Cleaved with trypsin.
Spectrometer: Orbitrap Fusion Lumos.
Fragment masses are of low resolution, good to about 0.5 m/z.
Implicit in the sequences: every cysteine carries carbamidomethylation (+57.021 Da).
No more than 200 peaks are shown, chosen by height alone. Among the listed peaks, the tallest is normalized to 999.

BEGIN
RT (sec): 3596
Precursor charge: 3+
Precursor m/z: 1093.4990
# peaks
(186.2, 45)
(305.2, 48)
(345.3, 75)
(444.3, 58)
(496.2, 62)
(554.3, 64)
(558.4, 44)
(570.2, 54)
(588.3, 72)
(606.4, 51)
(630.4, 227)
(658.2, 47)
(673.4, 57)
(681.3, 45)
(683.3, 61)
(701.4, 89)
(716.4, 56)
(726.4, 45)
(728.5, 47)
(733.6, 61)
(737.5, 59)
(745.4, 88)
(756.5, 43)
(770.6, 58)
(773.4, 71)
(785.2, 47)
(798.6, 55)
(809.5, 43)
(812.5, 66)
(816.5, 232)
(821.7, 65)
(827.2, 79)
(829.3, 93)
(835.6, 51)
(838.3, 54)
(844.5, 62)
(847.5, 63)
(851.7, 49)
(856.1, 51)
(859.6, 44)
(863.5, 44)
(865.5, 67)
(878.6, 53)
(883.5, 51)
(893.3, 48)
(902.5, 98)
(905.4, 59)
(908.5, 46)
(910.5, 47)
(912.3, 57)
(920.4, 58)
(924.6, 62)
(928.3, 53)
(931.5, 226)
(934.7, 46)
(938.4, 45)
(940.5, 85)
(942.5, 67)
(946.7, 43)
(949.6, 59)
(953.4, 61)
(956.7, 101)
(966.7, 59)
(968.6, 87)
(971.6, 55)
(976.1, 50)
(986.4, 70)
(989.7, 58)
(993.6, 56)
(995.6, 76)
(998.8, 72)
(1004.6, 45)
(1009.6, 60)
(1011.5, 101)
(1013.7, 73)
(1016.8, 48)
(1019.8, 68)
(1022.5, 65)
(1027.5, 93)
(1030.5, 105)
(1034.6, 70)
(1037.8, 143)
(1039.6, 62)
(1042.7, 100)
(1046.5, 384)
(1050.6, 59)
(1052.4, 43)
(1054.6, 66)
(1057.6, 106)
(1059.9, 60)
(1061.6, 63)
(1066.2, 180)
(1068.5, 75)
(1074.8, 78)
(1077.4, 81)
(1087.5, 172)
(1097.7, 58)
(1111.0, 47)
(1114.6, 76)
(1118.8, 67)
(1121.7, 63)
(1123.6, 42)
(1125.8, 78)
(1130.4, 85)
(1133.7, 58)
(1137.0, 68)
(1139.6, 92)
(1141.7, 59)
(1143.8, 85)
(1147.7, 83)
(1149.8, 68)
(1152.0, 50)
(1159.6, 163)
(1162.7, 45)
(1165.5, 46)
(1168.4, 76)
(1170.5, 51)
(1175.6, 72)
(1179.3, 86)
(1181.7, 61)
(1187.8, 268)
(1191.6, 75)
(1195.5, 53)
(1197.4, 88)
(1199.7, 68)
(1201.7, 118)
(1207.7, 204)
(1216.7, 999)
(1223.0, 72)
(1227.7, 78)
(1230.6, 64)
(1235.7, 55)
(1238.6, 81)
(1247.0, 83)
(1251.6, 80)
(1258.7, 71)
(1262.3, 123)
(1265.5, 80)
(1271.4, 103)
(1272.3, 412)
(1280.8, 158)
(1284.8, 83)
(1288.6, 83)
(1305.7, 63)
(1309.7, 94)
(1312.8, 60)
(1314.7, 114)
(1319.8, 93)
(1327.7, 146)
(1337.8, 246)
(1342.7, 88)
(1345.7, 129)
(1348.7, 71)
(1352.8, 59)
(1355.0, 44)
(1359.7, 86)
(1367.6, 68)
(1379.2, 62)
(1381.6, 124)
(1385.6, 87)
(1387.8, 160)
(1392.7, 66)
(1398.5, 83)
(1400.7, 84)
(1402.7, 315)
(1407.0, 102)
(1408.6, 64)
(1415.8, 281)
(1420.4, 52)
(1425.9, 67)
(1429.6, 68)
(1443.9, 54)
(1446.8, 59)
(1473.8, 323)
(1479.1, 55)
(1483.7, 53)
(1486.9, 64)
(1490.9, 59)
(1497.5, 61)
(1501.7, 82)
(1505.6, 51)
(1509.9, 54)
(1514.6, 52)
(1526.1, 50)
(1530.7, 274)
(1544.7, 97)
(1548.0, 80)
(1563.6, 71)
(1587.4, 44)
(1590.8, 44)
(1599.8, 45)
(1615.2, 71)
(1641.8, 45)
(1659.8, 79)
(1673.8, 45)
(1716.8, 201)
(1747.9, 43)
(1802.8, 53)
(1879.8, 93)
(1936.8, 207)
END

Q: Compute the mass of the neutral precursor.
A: 3277.475 Da, from (m/z − 1.00728) × 3.

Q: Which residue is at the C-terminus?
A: R, arginine.

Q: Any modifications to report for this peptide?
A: No, none.

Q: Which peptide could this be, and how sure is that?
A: GGAFDGTLQGPFGHGYGEGAGEGIDDADWVVAR
Confidence: 99%
Close rivals: n/a

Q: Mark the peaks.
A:
1216.7,y11 or y24^2+
1046.5,y9
1473.8,y14 or y29^2+
1402.7,y13
1530.7,y15
816.5,y7
630.4,y5
931.5,y8
1936.8,y19
1207.7,y24-H2O^2+
1716.8,y17
1066.2,y21^2+
1087.5,prec-H2O^3+
1159.6,y10
1387.8,y27^2+
1280.8,y25^2+
1327.7,y12-H2O
1037.8,y20^2+
1345.7,y12
1381.6,b15-H2O
1544.7,b16-H2O
829.3,b9-H2O
1879.8,y18
1139.6,y22^2+
701.4,b8-H2O
1342.7,b14
745.4,y6
1385.6,y13-NH3
1179.3,y23-H2O^2+
940.5,y18^2+
1659.8,y16
345.3,y3
847.5,b9
444.3,y4

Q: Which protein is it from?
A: EH domain-containing protein 3 (LOC110082565, A0ABM5GMH0), residues 411 to 443.

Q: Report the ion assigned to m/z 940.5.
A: m/z 940.5, ion y18^2+, the last 18 residues (YGEGAGEGIDDADWVVAR), charge 2+.

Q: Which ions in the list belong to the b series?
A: b9 and b14.